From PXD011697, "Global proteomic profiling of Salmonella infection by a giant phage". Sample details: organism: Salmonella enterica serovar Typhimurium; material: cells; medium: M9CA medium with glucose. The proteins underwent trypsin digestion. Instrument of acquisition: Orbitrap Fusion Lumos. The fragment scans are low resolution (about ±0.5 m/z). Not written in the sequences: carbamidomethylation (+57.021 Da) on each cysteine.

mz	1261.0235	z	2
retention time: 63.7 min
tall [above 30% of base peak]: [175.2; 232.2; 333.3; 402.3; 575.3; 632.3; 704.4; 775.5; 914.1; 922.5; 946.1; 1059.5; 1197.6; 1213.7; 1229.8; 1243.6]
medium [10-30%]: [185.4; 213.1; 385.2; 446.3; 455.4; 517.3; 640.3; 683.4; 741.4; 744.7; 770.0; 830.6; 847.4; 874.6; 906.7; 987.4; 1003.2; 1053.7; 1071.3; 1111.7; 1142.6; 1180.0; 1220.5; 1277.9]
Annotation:
y1 +R 175.2
y2 +G 232.2
y3 +T 333.3
y4 +L 446.3
y5 +E 575.3
y6 +E 704.4
y7 +A 775.5
y8 +F 922.5
y9 +H 1059.5
y17 2+ 946.1
y18 2+ +N 1003.2
y20 2+ +CG 1111.7
b5 517.3
Best match: VLSCGNGGSHCDAM(+15.99)HFAEELTGR
Match confidence: 70%
Competing matches: VISCGNGGSHCDAM(+15.99)HFAEELTGR (20%)